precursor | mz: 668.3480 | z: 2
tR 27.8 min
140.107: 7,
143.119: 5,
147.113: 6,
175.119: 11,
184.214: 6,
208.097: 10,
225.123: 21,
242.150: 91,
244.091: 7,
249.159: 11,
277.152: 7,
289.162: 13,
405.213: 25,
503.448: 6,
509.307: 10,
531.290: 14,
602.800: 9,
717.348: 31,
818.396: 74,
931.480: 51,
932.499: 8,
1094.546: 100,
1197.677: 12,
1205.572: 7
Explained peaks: 175.12 (y1), 289.16 (y2), 531.29 (y4), 717.35 (y6), 818.40 (y7), 931.48 (y8), 1094.55 (y9), 242.15 (b2), 405.21 (b3), 1205.57 (y10-17), 602.80 (y10-18^2), 225.12 (b2-17), 244.09 (internal EN), 249.16 (internal YI-28), 277.15 (internal YI)
Peptide matches: {"LQYITGEIENR": "confident, 99%"}
Mods: none
Elemental formula: C58H94N16O20
Monoisotopic mass: 1334.6830 Da
Mass error: -1.2 ppm
Share of listed intensity explained: 87%
Bond coverage: 7 of 10
Observed mass: 1334.681 Da

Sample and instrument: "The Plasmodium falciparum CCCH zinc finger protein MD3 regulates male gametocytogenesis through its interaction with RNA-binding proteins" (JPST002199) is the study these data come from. Conditions of this sample: organism: Plasmodium falciparum. The protease used was trypsin. The fragmentation method was HCD.